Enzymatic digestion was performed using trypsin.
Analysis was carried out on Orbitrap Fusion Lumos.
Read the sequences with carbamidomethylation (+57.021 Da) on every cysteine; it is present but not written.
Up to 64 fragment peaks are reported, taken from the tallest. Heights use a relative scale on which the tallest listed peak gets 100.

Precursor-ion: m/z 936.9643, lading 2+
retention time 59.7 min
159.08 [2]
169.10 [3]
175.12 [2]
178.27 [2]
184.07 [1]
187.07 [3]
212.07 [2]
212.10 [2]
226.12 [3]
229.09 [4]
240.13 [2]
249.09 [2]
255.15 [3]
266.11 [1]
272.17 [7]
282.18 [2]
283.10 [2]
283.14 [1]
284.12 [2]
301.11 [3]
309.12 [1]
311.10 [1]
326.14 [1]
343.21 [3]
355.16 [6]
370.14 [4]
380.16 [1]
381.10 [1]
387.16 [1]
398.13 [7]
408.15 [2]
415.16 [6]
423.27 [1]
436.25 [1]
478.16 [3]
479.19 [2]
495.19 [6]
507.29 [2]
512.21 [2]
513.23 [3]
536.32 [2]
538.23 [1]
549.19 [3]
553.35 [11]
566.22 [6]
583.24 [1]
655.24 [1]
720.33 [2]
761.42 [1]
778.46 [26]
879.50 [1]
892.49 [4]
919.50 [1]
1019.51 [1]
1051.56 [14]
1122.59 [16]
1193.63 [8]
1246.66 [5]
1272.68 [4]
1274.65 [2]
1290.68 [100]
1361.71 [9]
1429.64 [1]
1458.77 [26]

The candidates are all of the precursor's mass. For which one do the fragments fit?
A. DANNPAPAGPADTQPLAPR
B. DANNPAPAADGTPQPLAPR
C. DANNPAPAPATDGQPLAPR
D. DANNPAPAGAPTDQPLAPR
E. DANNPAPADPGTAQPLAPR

Answer: B, DANNPAPAADGTPQPLAPR.

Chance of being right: 0.99
Assigned peaks:
ion	m/z
y13+	1290.68
y7+	778.46
y15+	1458.77
y11+	1122.59
y10+	1051.56
y5+	553.35
y14+	1361.71
y12+	1193.63
y2+	272.17
b4-NH3+	398.13
b4+	415.16
b6-NH3+	566.22
int(PAAD)	355.16
int(NN)	229.09
y13-H2O+	1272.68
b3+	301.11
y3+	343.21
int(PA)	169.10
int(PQ)	226.12
b2+	187.07
y2-NH3+	255.15
int(PAADGT)	513.23
int(PQPLA)	507.29
y1+	175.12
a2+	159.08
b3-H2O+	283.10
int(NP)	212.10
y5-NH3+	536.32
b5+	512.21
int(APA)	240.13
int(PLA)	282.18
y8+	879.50
y7-NH3+	761.42
a4+	387.16
y9-NH3+	919.50
int(NNP)	326.14
int(PQPL)	436.25
b6+	583.24
int(NPA)	283.14